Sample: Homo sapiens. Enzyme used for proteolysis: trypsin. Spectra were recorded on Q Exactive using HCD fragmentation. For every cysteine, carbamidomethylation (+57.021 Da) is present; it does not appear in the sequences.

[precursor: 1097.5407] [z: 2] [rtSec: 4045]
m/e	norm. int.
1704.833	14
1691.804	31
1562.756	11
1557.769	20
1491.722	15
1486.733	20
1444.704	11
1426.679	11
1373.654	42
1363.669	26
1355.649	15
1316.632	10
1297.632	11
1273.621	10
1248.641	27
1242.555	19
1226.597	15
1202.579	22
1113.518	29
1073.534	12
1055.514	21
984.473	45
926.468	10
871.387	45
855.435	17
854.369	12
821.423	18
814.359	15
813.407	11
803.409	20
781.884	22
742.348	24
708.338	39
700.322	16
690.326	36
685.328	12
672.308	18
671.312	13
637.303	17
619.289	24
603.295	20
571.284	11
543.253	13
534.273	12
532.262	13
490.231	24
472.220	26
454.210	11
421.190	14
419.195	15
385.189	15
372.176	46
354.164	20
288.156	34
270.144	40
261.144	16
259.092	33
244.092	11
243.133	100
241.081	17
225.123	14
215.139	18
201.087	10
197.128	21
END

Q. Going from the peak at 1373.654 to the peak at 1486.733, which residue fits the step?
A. Difference 113.079, in line with leucine or isoleucine (L/I) (residue mass 113.084).

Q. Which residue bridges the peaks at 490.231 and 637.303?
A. Here the gap is 147.072, a match for phenylalanine (F) with its residue mass of 147.068.

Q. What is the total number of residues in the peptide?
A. It has 21 residues.

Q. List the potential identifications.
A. SSIMAFAIGNKGADQAELEEI, probability 99%

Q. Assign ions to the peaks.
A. 243.133 y2-H2O, 372.176 y3-H2O, 1373.654 y13, 270.144 b3-H2O, 708.338 b7, 690.326 b7-H2O, 288.156 b3, 259.092 internal-EE, 1691.804 b17, 1248.641 b13, 1363.669 b14, 472.220 b5-H2O, 490.231 b5, 619.289 b6-H2O, 781.884 b16²⁺, 1202.579 y11, 1486.733 y14, 803.409 b8-H2O, 1557.769 y15, 821.423 b8, 637.303 b6, 241.081 internal-EE-H2O, 261.144 y2, 419.195 b4, 1355.649 y13-H2O, 1491.722 b15, 1704.833 y16, 421.190 internal-MAFA, 813.407 y7-H2O, 1562.756 b16, 244.092 internal-DQ, 201.087 internal-AE, 1316.632 y12

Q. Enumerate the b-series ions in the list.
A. b3, b4, b5, b6, b7, b8, b13, b14, b15, b16 and b17.

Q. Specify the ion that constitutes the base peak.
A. m/z 243.133 = y2-H2O; the last 2 residues (EI), charge 1+ after loss of water.